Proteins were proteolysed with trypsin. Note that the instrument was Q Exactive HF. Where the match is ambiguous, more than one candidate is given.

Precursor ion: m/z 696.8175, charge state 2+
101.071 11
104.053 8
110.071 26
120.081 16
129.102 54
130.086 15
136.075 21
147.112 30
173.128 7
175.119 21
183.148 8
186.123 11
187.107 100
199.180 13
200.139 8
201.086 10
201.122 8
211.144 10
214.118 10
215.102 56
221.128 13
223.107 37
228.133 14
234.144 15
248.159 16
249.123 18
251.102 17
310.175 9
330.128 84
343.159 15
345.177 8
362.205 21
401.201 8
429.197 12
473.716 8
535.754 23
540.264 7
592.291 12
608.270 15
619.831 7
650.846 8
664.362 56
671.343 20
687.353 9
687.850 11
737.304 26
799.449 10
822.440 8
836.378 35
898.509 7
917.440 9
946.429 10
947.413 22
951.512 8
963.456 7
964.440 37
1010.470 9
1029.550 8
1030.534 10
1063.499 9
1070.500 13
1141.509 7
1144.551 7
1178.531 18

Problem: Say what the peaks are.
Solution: y1 = 147.112 | y2 = 234.144 | y5 = 608.270 | y6 = 737.304 | y7 = 836.378 | y8 = 964.440 | y9 = 1063.499 | y10 = 1178.531 | b2 = 215.102 | b3 = 330.128 | b4 = 429.197 | y1-H2O = 129.102 | y1-NH3 = 130.086 | y3-H2O = 345.177 | y8-H2O = 946.429 | y8-NH3 = 947.413 | y8-H2O^2 = 473.716 | a2 = 187.107 | a4 = 401.201 | internal VQ-CO = 200.139 | internal VQ = 228.133 | internal DVQ = 343.159 | Q immonium = 101.071 | M immonium = 104.053

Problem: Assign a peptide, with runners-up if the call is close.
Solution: DVDVQVENMESK
Assignment confidence: very high

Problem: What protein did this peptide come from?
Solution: Staphylococcal nuclease domain-containing protein 1 (A0A7M7H6T8), residues 585 to 596; it is shared, with other genes numbering 1.

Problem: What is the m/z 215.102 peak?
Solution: The signal at m/z 215.102 is annotated b2: the first 2 residues (DV), charge 1+.